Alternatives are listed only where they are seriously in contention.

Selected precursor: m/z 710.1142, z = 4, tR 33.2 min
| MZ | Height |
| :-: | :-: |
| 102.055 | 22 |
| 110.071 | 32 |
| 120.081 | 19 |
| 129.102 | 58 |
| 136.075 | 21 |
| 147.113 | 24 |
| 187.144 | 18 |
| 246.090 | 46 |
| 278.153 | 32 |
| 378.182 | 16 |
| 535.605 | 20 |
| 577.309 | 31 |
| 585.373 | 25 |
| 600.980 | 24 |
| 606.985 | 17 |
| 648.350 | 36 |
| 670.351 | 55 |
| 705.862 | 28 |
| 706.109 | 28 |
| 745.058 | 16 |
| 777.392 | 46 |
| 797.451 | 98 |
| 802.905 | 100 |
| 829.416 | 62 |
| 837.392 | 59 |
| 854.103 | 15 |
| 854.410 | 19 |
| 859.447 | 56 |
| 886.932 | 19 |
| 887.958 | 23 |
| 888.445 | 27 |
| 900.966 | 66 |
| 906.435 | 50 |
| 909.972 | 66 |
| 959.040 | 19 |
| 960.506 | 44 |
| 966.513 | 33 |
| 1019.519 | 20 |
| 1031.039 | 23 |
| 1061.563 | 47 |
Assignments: y1 147.113 | y4 378.182 | y6 577.309 | y7 648.350 | y8 777.392 | y9 906.435 | y10 1019.519 | y18+++ 670.351 | b8 829.416 | b14++ 802.905 | b14+++ 535.605 | b15++ 859.447 | b16++ 909.972 | b16+++ 606.985 | b17++ 966.513 | b18++ 1031.039 | y1-H2O 129.102 | b16-H2O++ 900.966 | prec-NH3++++ 705.862 | Imm-E 102.055 | Imm-Y 136.075 | prec-NH3++++ iso1 706.109
Candidates:
1) STKRPGSDLRYDLDITLEEAAKGCAK, fairly high, 90%
Modifications: none
Chemical formula: C120H201N35O42S
Theoretical neutral mass: 2836.4389 Da
Bonds covered: 10 of 25
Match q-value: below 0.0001
Protein: Chaperone protein DnaJ (dnaJ, B2UL09)
Taxon: Akkermansia muciniphila

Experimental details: Material from Akkermansia muciniphila ATCC BAA-835 was analysed. The sample: strain: MucT (ATCC BAA-835); material: cells; medium: basal medium; treatment: vehicle control; time: 21 h. The protease here was trypsin. The peptide ions were fragmented by HCD; the mass spectrometer was Orbitrap Exploris 480.